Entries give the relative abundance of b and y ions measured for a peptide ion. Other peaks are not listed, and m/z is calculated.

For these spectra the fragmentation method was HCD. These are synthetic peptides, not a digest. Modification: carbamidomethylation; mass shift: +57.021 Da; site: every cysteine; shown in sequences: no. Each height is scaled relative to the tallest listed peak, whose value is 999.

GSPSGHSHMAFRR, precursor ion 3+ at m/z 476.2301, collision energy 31
593.288	999 y10^2
641.815	960 y11^2
549.772	389 y9^2
175.119	117 y1
145.061	104 b2
452.732	104 y7^2
521.262	91 y8^2
409.216	39 y6^2
340.687	26 y5^2
549.326	26 y4
680.366	26 y5
817.425	13 y6

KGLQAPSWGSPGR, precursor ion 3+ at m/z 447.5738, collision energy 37
473.247	999 y5
329.193	430 y3
498.303	380 b5
175.119	340 y1
659.326	240 y6
416.225	220 y4
746.358	170 y7
682.388	160 b7
232.140	150 y2
165.100	140 y3^2
427.266	70 b4
299.208	40 b3
186.124	30 b2
208.616	20 y4^2
595.356	20 b6
843.411	20 y8
214.137	10 b4^2

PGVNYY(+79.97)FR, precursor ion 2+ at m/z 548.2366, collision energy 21
842.323	999 y5
998.413	539 y7
728.280	519 y4
254.150	490 b3
565.217	440 y3
155.081	380 b2
941.392	260 y6
368.193	200 b4
531.256	140 b5
322.187	100 y2
175.119	90 y1
471.199	90 y6^2
774.286	50 b6
921.354	50 b7
499.710	30 y7^2

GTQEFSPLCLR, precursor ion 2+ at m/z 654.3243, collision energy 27
745.403	999 y6
658.370	949 y5
892.471	739 y7
1021.514	450 y8
416.178	220 b4
287.135	120 b3
448.234	110 y3
563.246	90 b5
159.076	70 b2
175.119	70 y1
288.203	70 y2
329.689	70 y5^2
575.290	70 y9^2
650.278	60 b6
561.318	40 y4
1149.572	40 y9
373.205	30 y6^2
1133.530	20 b10
625.814	10 y10^2

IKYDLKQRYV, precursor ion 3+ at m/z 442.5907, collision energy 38
565.309	999 y4
693.404	549 y5
806.488	390 y6
921.515	370 y7
1084.579	240 y8
437.251	200 y3
403.748	190 y6^2
347.206	180 y5^2
606.840	160 y9^2
242.186	140 b2
542.793	120 y8^2
520.277	100 b4
461.261	90 y7^2
118.086	80 y1
281.150	60 y2
405.250	20 b3

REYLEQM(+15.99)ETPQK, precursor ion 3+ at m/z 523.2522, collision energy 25
562.298	999 b4
691.341	889 b5
449.214	649 b3
372.224	609 y3
749.350	569 y6
602.314	519 y5
473.272	340 y4
819.400	330 b6
439.208	280 y7^2
483.721	260 b7^2
147.113	180 y1
346.174	160 b5^2
877.408	150 y7
375.179	140 y6^2
410.203	100 b6^2
598.766	100 b9^2
286.151	60 b2
281.653	50 b4^2
548.242	50 b8^2
1196.525	50 b9
1006.451	40 y8
275.171	30 y2
966.435	30 b7
503.729	20 y8^2
1095.478	20 b8
186.616	10 y3^2
711.322	10 b11^2

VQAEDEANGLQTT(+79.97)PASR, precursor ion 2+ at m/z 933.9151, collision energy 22
430.241	999 y4
1010.467	829 y9
1124.510	709 y10
712.303	659 y6
820.352	659 y15^2
1027.469	569 b10
228.134	480 b2
840.361	450 y7
611.255	430 y5
743.321	390 b7
1195.547	390 y11
857.364	380 b8
543.241	340 b5
1155.528	340 b11
299.171	300 b3
428.214	250 b4
672.284	250 b6
1324.589	240 y12
1439.616	230 y13
1639.696	220 y15
175.119	180 y1
262.151	180 y2
914.385	180 b9
884.381	160 y16^2

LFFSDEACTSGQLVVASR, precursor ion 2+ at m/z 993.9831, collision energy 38
1177.599	999 y11
261.160	879 b2
1017.569	779 y10
432.257	759 y4
1248.636	739 y12
333.188	699 y3
916.521	689 y9
829.489	569 y8
175.119	420 y1
531.325	390 y5
1377.679	300 y13
262.151	290 y2
644.409	230 y6
1579.738	200 y15
1492.706	190 y14
772.468	110 y7
408.228	70 b3
1726.807	40 y16

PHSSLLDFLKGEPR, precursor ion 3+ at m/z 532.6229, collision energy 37
272.172	999 y2
458.236	649 y4
235.119	629 b2
586.331	599 y5
961.510	230 y8
699.415	210 y6
846.483	170 y7
175.119	160 y1
750.378	150 b7
1074.594	100 y9
293.669	90 y5^2
681.375	90 y12^2
423.745	80 y7^2
522.267	80 b5
537.801	50 y9^2
350.211	40 y6^2
481.259	40 y8^2
897.446	40 b8
322.151	30 b3
409.183	30 b4
594.343	30 y10^2
637.859	30 y11^2
375.693	20 b7^2
401.214	20 y3
749.904	20 y13^2
1187.678	20 y10
1274.710	20 y11
1361.742	20 y12

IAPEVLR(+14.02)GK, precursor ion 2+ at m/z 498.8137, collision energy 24
406.753	999 y7^2
812.499	110 y7
442.272	90 y8^2
185.128	50 b2
586.404	20 y5
487.335	10 y4
715.446	10 y6

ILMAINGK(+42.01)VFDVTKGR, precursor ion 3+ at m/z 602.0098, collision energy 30
789.427	999 y14^2
227.175	679 b2
631.846	529 y11^2
723.907	490 y13^2
822.447	390 y7
688.388	360 y12^2
921.515	320 y8
845.969	220 y15^2
560.352	170 y5
574.825	170 y10^2
675.378	160 y6
1148.642	150 y10
461.283	140 y4
1262.685	140 y11
232.140	100 y2
429.253	100 b4
358.216	90 b3
1091.621	70 y9
360.235	60 y3
546.314	40 y9^2
175.119	30 y1
411.727	30 y7^2
622.839	20 b11^2
1375.769	20 y12

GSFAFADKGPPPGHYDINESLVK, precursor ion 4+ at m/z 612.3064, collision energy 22
695.353	999 y19^3
719.032	909 y20^3
768.055	579 y21^3
646.330	310 y18^3
734.875	220 y13^2
363.166	140 b4
145.061	90 b2
292.129	80 b3
584.309	80 y16^3
522.603	70 y14^3
686.349	70 y12^2
783.402	70 y14^2
811.912	60 y15^2
881.415	50 b9
510.235	40 b5
622.651	40 y17^3
489.738	30 b10^2
541.611	30 y15^3
490.253	20 y13^3
581.272	20 b6
689.383	20 y6
147.113	10 y1
441.211	10 b9^2
824.394	10 b8
917.494	10 y8
1080.557	10 y9